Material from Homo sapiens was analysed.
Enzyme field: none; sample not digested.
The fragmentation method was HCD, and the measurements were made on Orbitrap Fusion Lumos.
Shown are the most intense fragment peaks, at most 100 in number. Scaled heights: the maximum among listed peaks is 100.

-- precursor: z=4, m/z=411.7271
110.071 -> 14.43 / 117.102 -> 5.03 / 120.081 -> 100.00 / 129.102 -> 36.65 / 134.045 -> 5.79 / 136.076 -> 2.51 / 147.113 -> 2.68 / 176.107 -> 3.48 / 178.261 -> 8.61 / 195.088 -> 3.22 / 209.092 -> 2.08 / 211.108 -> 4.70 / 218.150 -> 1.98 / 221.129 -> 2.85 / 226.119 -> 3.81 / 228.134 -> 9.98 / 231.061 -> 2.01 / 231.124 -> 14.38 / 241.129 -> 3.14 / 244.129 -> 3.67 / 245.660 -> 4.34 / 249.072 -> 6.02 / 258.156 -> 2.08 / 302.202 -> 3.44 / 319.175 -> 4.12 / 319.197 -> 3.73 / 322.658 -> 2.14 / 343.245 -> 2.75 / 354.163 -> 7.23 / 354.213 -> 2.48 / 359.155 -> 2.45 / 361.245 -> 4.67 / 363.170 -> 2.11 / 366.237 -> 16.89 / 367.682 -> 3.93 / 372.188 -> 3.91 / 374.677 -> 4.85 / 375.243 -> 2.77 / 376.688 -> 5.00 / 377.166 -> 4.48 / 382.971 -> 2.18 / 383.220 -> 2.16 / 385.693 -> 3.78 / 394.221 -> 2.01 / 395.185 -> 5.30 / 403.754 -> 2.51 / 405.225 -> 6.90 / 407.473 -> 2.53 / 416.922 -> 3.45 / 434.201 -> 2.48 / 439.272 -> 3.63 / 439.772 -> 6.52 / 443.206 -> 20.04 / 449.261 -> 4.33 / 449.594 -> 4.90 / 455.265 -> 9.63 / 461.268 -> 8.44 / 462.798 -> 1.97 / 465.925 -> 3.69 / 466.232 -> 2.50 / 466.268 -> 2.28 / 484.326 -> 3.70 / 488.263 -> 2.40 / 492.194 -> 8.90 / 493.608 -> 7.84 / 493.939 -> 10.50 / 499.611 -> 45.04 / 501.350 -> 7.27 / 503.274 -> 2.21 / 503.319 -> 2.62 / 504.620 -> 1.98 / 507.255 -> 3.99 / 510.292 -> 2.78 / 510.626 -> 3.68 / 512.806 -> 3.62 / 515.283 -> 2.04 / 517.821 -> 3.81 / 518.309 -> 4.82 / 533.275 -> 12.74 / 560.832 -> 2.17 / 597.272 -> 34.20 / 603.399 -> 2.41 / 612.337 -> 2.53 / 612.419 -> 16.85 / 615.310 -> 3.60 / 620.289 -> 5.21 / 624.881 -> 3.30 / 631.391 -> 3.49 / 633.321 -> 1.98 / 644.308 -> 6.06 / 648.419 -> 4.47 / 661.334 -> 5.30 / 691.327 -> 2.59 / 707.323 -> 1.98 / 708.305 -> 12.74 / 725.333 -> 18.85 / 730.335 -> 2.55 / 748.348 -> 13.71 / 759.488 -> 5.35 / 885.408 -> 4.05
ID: FTRILKHGAKDKDD
Match probability: 99%
Modified residues: none
Monoisotopic mass: 1642.8791 Da
Precursor error: +0.1 ppm
Matched intensity: 44%
Cleavages seen: 13 of 13
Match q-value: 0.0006
Measured neutral mass: 1642.879 Da
Order taken from the database: none
Ion assignments: 110.071 H immonium, 120.081 F immonium, 134.045 y(1), 195.088 internal HG, 221.129 a(2), 231.061 y(2)-H2O, 244.129 internal KD, 249.072 y(2), 258.156 internal TR, 359.155 y(3)-H2O, 372.188 internal GAKD, 374.677 y(7)²⁺, 377.166 y(3), 394.221 internal KHGA, 405.225 b(3), 407.473 prec-NH3⁴⁺, 434.201 y(8)-H2O²⁺, 439.772 b(7)-H2O²⁺, 443.206 y(8)²⁺, 465.925 y(12)³⁺, 484.326 internal TRIL, 492.194 y(4), 499.611 y(13)³⁺, 507.255 y(9)²⁺, 512.806 b(9)²⁺, 518.309 b(4), 603.399 a(5), 620.289 y(5), 631.391 b(5), 691.327 y(6), 730.335 y(7)-H2O, 748.348 y(7), 759.488 b(6), 885.408 y(8)